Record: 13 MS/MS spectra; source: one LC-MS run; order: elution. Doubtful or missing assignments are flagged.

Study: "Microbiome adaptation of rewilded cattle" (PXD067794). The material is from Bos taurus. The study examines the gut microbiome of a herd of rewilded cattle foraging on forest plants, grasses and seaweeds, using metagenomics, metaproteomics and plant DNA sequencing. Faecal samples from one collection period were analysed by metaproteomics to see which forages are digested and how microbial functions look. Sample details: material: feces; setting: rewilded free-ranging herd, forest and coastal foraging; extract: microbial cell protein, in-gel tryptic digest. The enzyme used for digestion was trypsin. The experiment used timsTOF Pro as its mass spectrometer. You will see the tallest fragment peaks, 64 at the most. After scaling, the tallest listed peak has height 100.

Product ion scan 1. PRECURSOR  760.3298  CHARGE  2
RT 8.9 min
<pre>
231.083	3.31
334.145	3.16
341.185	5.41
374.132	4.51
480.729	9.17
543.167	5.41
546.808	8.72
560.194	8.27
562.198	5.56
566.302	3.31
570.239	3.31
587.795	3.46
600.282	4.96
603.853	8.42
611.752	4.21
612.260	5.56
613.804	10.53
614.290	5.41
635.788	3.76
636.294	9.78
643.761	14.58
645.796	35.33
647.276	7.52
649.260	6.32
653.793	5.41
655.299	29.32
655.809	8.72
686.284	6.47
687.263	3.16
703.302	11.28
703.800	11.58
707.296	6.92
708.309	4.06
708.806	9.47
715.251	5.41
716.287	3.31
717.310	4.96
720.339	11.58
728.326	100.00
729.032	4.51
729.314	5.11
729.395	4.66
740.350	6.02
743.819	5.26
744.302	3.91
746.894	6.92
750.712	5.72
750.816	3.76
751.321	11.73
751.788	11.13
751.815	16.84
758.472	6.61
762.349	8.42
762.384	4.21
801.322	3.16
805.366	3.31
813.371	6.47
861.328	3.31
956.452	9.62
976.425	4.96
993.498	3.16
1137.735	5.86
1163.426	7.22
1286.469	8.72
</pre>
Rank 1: NDGSADRPYYM(ox)SK
Certainty: secure
Chemical formula: C63H94N18O24S | Precursor mass error: +2.7 ppm | Explained intensity: 45% | Protein: Choline transporter-like protein 4 (SLC44A4, A3KMY4) | Protein's organism: Bos taurus
Identified fragments: parent-CH4SO^2+ 728.326, y11^2+ 645.796, parent-NH3^2+ 751.815, b11^2+ 643.761, parent-H2O^2+ 751.321, y12^2+ 13C 703.800, y12^2+ 703.302, y7^2+ 480.729, b6 560.194, y5 707.296, b6-NH3 543.167, b9 976.425, b4 374.132, b10^2+ 570.239, b7 716.287, b12^2+ 687.263

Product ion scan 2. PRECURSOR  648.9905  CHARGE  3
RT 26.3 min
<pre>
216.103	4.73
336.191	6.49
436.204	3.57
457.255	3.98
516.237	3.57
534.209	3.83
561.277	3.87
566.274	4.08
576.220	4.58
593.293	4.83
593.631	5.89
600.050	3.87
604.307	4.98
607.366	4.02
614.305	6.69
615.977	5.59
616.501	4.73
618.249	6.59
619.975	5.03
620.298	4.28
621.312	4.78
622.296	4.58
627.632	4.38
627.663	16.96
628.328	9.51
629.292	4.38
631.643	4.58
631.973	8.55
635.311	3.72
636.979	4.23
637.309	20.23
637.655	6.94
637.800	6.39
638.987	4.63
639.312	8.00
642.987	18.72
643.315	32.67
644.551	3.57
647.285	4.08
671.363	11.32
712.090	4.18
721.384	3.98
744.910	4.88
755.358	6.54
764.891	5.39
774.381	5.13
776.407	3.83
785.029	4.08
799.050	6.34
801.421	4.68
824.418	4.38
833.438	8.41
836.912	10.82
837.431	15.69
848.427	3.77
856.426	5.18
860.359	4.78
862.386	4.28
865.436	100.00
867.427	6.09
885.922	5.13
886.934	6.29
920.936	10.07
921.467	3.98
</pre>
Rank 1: SQGGSSLRDGSLELM(ox)VHR
Certainty: probable
Chemical formula: C78H133N27O29S | Precursor mass error: +0.7 ppm | Explained intensity: 48% | Protein: Lysosomal alpha-mannosidase (MAN2B1, Q29451) | Protein's organism: Bos taurus
Identified fragments: y16^2+ 865.436, parent-NH3^3+ 643.315, parent-H2O^3+ 642.987, y5 671.363, y15^2+ 836.912, y17-NH3^2+ 920.936, y16-CH4SO^2+ 833.438, y5^2+ 336.191, b13^2+ 637.800, y13^2+ 764.891, y16-H2O^2+ 856.426, b17^2+ 885.922, y17^3+ 619.975, b13-NH3^2+ 629.292, y5-CH4SO 607.366, y7^2+ 457.255, y12^2+ 721.384, b9-NH3^2+ 436.204

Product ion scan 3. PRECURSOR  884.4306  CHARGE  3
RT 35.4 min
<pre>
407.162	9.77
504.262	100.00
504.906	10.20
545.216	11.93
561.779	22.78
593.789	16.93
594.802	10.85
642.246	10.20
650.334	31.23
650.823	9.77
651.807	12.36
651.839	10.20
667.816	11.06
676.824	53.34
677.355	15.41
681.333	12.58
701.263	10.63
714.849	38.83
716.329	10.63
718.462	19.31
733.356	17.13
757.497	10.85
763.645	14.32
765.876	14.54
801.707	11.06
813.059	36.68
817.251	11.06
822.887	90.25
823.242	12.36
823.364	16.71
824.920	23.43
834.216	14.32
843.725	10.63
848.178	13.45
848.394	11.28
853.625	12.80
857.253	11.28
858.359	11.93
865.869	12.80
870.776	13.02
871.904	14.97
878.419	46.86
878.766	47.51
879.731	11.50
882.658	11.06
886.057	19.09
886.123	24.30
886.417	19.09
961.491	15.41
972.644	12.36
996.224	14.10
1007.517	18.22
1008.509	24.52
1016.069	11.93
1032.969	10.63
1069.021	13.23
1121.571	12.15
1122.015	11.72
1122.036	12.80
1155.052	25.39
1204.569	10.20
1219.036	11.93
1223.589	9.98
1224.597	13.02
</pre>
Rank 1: ITQGDSEGRLEIETDPQTNTGYVK
Certainty: probable
Chemical formula: C111H179N31O44 | Precursor mass error: -0.8 ppm | Explained intensity: 50% | Protein: Cadherin-17 (CDH17, A6H7H6) | Protein's organism: Bos taurus
Identified fragments: y9^2+ 504.262, b15^2+ 822.887, y12^2+ 676.824, parent-NH3^3+ 878.766, parent-H2O^3+ 878.419, b13^2+ 714.849, y22^3+ 813.059, b12^2+ 650.334, y21^2+ 1155.052, y10^2+ 561.779, y9 1007.517, y13^2+ 733.356, b11^2+ 593.789, y19^2+ 1069.021, y11 13C 1224.597, b21^2+ 1122.015, y12-H2O^2+ 667.816, y11 1223.589

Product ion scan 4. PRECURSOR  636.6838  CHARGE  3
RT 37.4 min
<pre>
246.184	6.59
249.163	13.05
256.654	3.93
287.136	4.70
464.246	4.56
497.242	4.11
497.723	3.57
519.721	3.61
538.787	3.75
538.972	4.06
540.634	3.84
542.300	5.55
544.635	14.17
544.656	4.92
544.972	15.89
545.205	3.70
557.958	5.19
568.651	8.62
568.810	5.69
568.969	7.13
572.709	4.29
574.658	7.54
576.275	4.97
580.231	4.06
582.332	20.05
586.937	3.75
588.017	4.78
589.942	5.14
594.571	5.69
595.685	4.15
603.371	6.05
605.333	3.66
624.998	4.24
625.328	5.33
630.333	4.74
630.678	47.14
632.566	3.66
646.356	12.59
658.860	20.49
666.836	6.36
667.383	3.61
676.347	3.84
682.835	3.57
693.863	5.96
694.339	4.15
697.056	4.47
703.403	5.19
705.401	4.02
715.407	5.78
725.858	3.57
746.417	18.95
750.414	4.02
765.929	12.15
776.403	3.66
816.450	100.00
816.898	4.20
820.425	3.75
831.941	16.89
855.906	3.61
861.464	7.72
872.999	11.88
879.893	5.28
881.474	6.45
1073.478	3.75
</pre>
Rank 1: YLTTLKNLRETAEEVK
Certainty: secure
Chemical formula: C84H142N22O28 | Precursor mass error: -3.6 ppm | Explained intensity: 55%
Identified fragments: y14^2+ 816.450, parent-H2O^3+ 630.678, y11^2+ 658.860, y15^3+ 582.332, b14^2+ 831.941, y14^3+ 13C 544.972, y14^3+ 544.635, a2 249.163, y13^2+ 765.929, y15^2+ 872.999, y2 246.184, b15^2+ 881.474, y12^2+ 715.407, b6-NH3 703.403, y6 676.347, b11^2+ 667.383

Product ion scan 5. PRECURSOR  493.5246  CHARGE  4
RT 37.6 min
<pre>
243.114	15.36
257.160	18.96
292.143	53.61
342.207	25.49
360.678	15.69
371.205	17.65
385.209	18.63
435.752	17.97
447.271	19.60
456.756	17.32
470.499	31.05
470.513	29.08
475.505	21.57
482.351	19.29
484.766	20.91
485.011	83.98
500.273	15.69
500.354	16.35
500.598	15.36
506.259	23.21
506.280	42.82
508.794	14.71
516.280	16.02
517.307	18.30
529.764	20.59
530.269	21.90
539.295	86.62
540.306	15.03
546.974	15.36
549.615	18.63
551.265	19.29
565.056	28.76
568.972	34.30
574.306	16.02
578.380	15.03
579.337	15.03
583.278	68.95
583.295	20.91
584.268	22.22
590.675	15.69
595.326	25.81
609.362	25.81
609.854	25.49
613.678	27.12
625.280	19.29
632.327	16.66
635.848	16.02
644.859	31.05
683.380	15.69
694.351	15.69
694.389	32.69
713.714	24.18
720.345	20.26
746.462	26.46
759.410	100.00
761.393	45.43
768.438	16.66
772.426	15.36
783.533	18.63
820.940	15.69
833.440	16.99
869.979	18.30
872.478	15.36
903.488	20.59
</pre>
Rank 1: NQLVEVEKVVLHPDHSK
Certainty: secure
Chemical formula: C87H143N25O27 | Precursor mass error: +5.5 ppm | Explained intensity: 28% | Protein: Haptoglobin (HP, Q2TBU0) | Protein's organism: Bos taurus
Identified fragments: y14^3+ 539.295, y5 583.278, y5^2+ 292.143, y13^3+ 506.280, y12^2+ 694.389, y11^2+ 644.859, y6 720.345, int(VLHP) 447.271, y3 371.205, y7 833.440, y9^2+ 516.280, y11-H2O^2+ 635.848, y6^2+ 360.678, b6 683.380

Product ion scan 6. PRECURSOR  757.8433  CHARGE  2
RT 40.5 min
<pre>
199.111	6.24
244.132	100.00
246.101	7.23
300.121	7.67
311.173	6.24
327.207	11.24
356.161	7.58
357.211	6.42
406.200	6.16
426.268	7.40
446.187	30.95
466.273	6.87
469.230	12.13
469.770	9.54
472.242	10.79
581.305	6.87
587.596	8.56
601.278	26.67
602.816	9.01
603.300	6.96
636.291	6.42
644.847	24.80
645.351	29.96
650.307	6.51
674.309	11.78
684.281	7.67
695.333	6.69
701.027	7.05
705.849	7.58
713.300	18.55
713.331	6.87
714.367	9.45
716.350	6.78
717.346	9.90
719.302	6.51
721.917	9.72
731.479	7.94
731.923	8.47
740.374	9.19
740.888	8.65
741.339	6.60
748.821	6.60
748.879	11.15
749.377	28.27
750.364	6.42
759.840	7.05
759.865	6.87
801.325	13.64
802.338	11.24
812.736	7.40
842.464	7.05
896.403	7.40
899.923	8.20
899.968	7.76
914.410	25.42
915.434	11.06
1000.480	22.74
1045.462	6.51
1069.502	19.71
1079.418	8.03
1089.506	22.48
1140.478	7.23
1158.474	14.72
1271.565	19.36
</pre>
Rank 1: TSEQPEEIEDLPQ
Certainty: secure
Chemical formula: C63H99N15O28 | Precursor mass error: -4.2 ppm | Explained intensity: 41% | Protein: Glycophorin-A (gpa, A4PJ02) | Protein's organism: Bos taurus
Identified fragments: y2 244.132, b4 446.187, y5 601.278, b8 914.410, y9 1069.502, b11 1271.565, int(PEEIED) 713.300, b10 1158.474, b7 801.325, int(PEEI) 469.230, y4 472.242, y6 714.367, b3-H2O 300.121, b8-H2O 896.403, b10-H2O 1140.478, y3 357.211

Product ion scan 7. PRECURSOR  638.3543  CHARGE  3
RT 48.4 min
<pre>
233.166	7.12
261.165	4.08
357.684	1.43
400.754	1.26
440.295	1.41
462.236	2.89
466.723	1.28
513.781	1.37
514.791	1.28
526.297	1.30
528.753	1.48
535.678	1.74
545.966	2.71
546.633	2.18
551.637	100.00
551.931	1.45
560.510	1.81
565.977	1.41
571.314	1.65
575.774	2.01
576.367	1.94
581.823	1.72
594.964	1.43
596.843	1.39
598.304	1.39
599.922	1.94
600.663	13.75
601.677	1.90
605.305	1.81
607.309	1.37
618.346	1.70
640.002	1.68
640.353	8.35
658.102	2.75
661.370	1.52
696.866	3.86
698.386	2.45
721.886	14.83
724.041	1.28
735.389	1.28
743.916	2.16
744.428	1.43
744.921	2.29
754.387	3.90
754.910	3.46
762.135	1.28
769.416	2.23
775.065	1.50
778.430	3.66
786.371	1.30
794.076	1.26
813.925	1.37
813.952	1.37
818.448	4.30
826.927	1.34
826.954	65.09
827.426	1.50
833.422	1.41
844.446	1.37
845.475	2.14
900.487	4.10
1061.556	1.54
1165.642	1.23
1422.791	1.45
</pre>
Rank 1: IFELVDSSPRQGIIPNK
Certainty: probable
Chemical formula: C86H141N23O26 | Precursor mass error: -0.4 ppm | Explained intensity: 67% | Protein: Serine/threonine-protein kinase greatwall (MASTL, E1BFR5) | Protein's organism: Bos taurus
Identified fragments: y15^3+ 551.637, b15^2+ 826.954, b13^2+ 721.886, y16^3+ 600.663, a2 233.166, b15-NH3^2+ 818.448, y16^2+ 900.487, b14^2+ 778.430, b14-H2O^2+ 769.416

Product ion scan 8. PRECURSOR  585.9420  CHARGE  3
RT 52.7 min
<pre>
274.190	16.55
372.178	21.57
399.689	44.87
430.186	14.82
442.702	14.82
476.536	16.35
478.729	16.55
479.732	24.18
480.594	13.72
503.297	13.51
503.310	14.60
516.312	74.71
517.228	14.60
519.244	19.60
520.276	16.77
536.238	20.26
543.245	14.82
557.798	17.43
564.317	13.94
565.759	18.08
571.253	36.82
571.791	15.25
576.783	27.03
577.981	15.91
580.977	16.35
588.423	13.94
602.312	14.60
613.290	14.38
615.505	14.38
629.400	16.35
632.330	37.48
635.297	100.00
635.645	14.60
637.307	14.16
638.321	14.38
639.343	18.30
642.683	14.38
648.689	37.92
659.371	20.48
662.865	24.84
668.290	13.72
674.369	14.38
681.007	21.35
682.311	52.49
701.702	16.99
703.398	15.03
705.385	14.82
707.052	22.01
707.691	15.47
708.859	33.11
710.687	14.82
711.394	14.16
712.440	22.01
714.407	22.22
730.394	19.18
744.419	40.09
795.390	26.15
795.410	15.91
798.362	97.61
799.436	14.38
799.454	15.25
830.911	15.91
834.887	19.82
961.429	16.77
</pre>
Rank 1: IEEIFYYYDTNTGK
Certainty: probable
Chemical formula: C82H114N16O27 | Precursor mass error: +0.1 ppm | Explained intensity: 26% | Protein: Olfactomedin 4 (OLFM4, F1MVJ8) | Protein's organism: Bos taurus
Identified fragments: y6 635.297, y7 798.362, y7^2+ 399.689, b5 632.330, b6 795.390, b3 372.178, int(EEIF) 519.244, y5 520.276, y8 961.429

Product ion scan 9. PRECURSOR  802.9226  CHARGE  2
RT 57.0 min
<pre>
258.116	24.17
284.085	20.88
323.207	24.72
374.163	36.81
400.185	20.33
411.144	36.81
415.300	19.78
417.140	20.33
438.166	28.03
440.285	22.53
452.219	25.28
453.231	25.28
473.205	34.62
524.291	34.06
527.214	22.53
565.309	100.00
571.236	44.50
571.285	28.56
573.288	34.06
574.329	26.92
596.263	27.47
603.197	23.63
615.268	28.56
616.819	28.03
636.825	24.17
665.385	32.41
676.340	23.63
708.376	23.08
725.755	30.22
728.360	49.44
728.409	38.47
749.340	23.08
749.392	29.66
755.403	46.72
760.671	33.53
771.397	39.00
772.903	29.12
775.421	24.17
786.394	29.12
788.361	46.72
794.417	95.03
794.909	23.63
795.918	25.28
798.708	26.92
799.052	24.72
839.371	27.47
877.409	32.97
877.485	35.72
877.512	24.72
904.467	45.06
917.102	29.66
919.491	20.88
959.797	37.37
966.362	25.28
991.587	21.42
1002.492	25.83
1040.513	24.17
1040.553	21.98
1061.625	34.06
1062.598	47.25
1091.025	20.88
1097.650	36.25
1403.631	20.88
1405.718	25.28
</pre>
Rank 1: ADANTAALQAILYNR
Certainty: probable
Chemical formula: C69H113N21O23 | Precursor mass error: -0.7 ppm | Explained intensity: 22%
Identified fragments: y4 565.309, parent-NH3^2+ 794.417, b8 728.360, y7 877.485, b5 473.205, y9 1061.625, b7 615.268, y3 452.219, b6-NH3 527.214, b11 1040.553

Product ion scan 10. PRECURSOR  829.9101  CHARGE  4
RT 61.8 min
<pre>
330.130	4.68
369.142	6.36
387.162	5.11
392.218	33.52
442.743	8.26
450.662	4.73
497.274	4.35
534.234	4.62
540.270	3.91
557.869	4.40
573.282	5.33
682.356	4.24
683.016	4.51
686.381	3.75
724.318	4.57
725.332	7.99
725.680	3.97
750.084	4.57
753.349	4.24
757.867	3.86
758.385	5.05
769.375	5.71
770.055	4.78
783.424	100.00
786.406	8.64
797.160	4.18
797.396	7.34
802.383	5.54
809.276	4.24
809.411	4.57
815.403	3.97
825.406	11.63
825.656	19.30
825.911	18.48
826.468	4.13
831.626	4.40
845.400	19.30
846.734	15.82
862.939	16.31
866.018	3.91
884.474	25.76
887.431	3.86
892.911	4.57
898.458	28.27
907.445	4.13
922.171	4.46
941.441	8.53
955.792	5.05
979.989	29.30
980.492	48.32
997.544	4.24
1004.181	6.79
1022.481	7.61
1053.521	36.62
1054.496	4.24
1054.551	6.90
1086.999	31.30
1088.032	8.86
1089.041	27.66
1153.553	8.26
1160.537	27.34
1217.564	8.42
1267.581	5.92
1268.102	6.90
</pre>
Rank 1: VDKATFM(ox)VGSYGPRPEEYEFLTPIEEAPK
Certainty: probable
Chemical formula: C151H226N34O48S | Precursor mass error: +3.1 ppm | Explained intensity: 46% | Protein: Rho GDP-dissociation inhibitor 2 (ARHGDIB, Q9TU03) | Protein's organism: Bos taurus
Identified fragments: y7 783.424, y7^2+ 392.218, b19^2+ 1086.999, b20^2+ 1160.537, y8 884.474, parent-NH3^4+ 825.656, b22^3+ 845.400, parent-NH3^4+ 13C 825.911, parent-H2O^4+ 825.406, y8^2+ 442.743, b18^2+ 1022.481, b22^2+ 1267.581, y5 573.282, int(EEA) 330.130, b5-H2O 497.274, y17^3+ 682.356, y9 997.544, int(PIEEA) 540.270, y15-H2O^2+ 887.431, y6 686.381

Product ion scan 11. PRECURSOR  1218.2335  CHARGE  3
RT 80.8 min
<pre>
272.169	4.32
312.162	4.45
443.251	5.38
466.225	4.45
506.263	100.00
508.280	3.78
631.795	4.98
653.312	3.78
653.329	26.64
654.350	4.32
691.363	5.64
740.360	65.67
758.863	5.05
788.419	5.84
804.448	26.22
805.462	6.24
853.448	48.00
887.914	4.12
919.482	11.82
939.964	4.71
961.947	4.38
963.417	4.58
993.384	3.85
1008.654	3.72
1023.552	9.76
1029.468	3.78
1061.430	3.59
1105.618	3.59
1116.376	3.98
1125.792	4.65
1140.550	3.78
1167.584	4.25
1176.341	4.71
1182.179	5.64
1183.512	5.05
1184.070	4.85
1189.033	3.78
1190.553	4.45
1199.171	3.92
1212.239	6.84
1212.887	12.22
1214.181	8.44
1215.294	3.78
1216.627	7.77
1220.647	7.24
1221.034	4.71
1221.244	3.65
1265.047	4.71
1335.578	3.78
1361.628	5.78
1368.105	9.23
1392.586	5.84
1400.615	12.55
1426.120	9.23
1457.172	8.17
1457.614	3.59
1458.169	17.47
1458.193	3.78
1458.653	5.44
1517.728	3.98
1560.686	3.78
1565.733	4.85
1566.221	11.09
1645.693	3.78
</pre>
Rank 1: ETVLTFIDPEGSEVDM(ox)VEENDYTGIISFPDFK
Certainty: probable
Chemical formula: C163H242N34O59S | Precursor mass error: +2.3 ppm | Explained intensity: 53% | Protein: Complement component 5 (C5, A0A0F6QMJ3) | Protein's organism: Bos taurus
Identified fragments: y4 506.263, y6 740.360, y7 853.448, y5 653.329, b7 804.448, b8 919.482, y9 1023.552, parent-H2O^3+ 1212.239, b6 691.363, b4 443.251, y13^2+ 758.863, y15^2+ 887.914, b14 1517.728

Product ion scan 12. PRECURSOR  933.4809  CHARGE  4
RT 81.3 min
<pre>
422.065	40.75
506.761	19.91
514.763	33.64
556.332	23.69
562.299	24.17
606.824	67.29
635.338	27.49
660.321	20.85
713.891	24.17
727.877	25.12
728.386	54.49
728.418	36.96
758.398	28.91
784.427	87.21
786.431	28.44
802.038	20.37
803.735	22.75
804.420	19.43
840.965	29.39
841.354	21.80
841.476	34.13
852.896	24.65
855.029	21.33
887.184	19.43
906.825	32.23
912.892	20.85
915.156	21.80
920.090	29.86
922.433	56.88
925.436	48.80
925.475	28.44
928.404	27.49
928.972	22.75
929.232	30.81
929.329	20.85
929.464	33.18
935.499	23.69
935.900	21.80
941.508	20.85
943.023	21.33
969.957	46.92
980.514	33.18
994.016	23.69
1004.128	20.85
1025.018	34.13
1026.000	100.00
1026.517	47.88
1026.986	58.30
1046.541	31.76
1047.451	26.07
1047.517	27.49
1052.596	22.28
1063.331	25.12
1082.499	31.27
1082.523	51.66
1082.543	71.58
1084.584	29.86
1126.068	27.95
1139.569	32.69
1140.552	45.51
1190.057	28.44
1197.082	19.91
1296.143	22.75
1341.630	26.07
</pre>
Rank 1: RPPTFGDASVIALELLNSGYEFDEGSIIFNRFR
Certainty: probable
Chemical formula: C170H256N44O51 | Precursor mass error: +4.1 ppm | Explained intensity: 28% | Protein: ATP synthase F(1) complex subunit gamma, mitochondrial (ATP5F1C, P05631) | Protein's organism: Bos taurus
Identified fragments: y17^2+ 1026.000, b15^2+ 784.427, b12^2+ 606.824, y18^2+ 1082.523, y15^2+ 925.436, b10^2+ 514.763, b9 929.464, parent-NH3^4+ 929.232, b16^2+ 840.965, b14^2+ 727.877, b11-H2O^2+ 562.299, parent-H2O^4+ 928.972, y8 1052.596, b18^2+ 941.508

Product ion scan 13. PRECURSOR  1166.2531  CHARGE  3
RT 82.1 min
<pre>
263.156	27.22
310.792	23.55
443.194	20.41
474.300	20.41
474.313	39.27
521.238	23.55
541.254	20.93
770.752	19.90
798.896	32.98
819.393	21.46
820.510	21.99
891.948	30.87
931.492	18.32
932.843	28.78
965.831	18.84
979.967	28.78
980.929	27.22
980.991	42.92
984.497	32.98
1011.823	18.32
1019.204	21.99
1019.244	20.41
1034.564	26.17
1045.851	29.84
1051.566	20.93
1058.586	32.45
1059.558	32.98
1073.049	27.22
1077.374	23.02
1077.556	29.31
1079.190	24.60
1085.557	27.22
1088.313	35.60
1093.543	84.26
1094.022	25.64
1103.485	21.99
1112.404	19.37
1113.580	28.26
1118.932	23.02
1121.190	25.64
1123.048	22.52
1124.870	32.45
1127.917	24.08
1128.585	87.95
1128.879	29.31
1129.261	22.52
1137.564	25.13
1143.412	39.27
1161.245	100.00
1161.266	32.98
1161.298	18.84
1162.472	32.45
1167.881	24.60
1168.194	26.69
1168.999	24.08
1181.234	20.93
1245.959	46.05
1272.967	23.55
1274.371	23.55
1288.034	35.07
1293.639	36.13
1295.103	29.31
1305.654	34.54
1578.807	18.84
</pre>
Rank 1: DQPTIDKIFQDLDADKDGAVSFEEFVVLVSR
Certainty: uncertain
Identified fragments: b20^2+ 1093.543, y23^2+ 1293.639, y18^2+ 984.497, b17^2+ 979.967, y30^3+ 1127.917, y4 474.300, y28^2+ 1578.807